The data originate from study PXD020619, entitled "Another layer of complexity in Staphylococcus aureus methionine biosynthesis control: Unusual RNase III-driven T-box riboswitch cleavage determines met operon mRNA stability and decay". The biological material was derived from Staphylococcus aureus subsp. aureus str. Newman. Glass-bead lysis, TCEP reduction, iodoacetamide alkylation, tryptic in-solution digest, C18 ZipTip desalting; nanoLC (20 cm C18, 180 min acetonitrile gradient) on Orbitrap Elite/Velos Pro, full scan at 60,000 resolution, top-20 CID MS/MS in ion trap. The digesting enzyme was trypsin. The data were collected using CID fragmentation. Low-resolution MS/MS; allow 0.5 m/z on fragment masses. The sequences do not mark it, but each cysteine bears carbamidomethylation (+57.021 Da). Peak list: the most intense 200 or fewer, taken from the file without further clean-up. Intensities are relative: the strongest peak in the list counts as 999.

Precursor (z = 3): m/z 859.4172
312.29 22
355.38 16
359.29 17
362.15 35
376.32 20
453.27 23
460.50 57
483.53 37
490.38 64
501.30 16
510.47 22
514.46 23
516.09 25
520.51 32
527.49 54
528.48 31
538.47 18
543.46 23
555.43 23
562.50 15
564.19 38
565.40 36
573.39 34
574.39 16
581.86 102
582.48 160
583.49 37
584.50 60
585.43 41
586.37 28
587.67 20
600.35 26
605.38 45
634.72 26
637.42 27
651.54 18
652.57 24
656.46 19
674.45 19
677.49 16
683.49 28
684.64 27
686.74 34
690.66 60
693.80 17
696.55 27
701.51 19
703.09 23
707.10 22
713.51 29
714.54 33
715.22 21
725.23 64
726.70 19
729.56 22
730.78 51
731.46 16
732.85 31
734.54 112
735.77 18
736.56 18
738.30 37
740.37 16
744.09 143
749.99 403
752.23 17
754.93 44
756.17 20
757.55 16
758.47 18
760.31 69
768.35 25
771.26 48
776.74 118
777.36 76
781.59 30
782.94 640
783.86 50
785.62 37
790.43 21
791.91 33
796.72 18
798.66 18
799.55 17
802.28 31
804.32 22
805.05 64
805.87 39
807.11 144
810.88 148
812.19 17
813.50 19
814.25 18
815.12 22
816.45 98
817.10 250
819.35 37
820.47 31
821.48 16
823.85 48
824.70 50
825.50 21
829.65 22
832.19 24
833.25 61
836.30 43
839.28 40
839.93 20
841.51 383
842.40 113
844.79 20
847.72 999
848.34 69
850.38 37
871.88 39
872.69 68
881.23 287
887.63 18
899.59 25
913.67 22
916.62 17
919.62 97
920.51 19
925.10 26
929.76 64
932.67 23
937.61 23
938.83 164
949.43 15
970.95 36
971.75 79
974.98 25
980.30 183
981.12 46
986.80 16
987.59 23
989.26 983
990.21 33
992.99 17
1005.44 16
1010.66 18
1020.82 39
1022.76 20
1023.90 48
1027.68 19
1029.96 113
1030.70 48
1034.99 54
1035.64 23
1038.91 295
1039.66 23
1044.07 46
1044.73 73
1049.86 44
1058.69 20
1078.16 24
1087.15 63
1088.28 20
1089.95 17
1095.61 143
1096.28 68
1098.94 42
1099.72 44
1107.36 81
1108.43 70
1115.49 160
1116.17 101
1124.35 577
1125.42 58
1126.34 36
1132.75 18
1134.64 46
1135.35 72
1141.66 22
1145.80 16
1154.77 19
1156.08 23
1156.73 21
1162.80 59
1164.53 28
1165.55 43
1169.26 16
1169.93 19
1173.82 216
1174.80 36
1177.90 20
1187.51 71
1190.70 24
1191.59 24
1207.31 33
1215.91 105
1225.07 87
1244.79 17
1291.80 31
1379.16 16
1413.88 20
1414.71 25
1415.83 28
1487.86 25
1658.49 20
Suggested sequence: ETVGNVTDNKNLENEGKEDKASGK
Certainty: 0.99
Alternative assignments: none found
Modifications: none | Elemental formula: C104H174N32O44 | Calculated mass: 2575.2362 Da | Precursor mass error: -2.5 ppm | Share of listed intensity explained: 38% | Cleavages seen: 14 of 23 | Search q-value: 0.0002 | From protein: UPF0337 protein SAV0840 (SAV0840, Q99VG5) | Protein positions: 16-39 | Neutral mass: 2575.230 Da
Peak labels:
m/z 362.15: y4
m/z 490.38: y5
m/z 605.38: y6
m/z 734.54: y7
m/z 919.62: y9
m/z 881.23: y16^2
m/z 938.83: y17^2
m/z 989.26: y18^2
m/z 1038.91: y19^2
m/z 1095.61: y20^2
m/z 1124.35: y21^2
m/z 749.99: y21^3
m/z 1173.82: y22^2
m/z 782.94: y22^3
m/z 600.35: b6
m/z 816.45: b8
m/z 1414.71: b13
m/z 1215.91: b23^2
m/z 581.86: y11^2 or y16-18^3
m/z 980.30: y18-18^2 or y18-17^2
m/z 1029.96: y19-17^2 or y19-18^2
m/z 1115.49: y21-17^2 or y21-18^2
m/z 920.51: y9+i